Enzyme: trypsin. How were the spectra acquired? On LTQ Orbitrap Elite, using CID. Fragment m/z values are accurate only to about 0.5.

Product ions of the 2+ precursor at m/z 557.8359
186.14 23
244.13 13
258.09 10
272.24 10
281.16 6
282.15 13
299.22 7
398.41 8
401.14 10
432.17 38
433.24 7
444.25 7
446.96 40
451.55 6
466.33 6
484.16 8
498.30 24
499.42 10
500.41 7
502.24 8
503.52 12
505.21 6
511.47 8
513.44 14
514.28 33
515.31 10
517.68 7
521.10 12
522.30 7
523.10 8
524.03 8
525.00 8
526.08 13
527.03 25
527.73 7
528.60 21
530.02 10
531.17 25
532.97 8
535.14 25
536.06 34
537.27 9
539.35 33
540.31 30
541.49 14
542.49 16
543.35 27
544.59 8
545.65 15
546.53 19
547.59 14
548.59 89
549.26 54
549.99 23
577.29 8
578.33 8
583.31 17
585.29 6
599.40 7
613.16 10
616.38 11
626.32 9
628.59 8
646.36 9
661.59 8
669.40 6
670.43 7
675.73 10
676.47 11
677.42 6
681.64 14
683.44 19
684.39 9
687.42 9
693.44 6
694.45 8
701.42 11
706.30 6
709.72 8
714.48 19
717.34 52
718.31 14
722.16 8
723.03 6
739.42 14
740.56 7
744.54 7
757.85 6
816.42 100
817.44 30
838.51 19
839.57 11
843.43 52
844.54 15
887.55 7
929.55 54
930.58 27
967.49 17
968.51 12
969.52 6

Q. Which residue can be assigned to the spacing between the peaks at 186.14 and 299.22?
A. Gap: 113.08 | Match: leucine or isoleucine (L/I) | Residue mass: 113.08

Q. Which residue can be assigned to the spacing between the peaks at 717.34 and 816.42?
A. For a gap of 99.08, the match is valine (V), with residue mass 99.07.

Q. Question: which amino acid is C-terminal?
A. Residue: lysine (K).

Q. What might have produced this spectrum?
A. [Carbamidomethyl]-KLVWVPSTK
Probability: 0.85
Lower-ranked matches: K[Carbamidomethyl]LVWVPSTK, probability 0.05
The site of the modification is ambiguous.

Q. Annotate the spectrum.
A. 816.42 = y7, 548.59 = parent-H2O(2+), 929.55 = y8, 717.34 = y6, 432.17 = y4, 514.28 = y5-NH3, 817.44 = y7 iso1, 930.58 = y8 iso1, 531.17 = y5, 186.14 = b1, 683.44 = b5, 718.31 = y6 iso1, 282.15 = b2-NH3, 515.31 = y5-NH3 iso1, 684.39 = b5 iso1, 299.22 = b2, 433.24 = y4 iso1, 281.16 = b2-H2O